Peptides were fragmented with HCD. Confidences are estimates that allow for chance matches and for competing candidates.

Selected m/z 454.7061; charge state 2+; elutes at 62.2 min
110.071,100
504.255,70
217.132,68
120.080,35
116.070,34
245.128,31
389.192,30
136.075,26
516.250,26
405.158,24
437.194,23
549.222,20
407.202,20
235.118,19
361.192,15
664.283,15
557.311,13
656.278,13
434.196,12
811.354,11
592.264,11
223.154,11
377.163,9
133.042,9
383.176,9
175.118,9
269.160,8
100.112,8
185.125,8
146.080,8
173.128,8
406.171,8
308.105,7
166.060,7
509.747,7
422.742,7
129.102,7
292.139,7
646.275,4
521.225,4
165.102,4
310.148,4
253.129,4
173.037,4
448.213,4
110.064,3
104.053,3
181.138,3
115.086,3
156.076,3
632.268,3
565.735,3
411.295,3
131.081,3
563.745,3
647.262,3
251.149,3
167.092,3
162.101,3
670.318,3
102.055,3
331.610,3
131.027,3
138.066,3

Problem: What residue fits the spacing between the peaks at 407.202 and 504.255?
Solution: That is a gap of 97.053, so it matches proline (P) (residue mass 97.053).

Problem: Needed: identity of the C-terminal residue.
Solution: P (proline).

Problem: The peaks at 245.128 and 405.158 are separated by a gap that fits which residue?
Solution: The step is 160.030; cysteine (C) with carbamidomethylation has residue mass 160.031 and matches it.

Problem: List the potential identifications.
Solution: PFC(cam)PPGHP - very high, 99%

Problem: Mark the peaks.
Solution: 110.071 Imm-H, 116.070 y1, 120.080 Imm-F, 133.042 Imm-C(cam), 217.132 a2, 235.118 y2-H2O, 245.128 b2, 253.129 y2, 292.139 y3-H2O, 308.105 int. FC(cam), 310.148 y3, 377.163 a3, 389.192 y4-H2O, 405.158 b3, 407.202 y4, 504.255 y5, 656.278 b6, 664.283 y6, 811.354 y7

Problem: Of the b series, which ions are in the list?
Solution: b2, b3 and b6.

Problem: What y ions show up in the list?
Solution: y1, y2, y3, y4, y5, y6 and y7.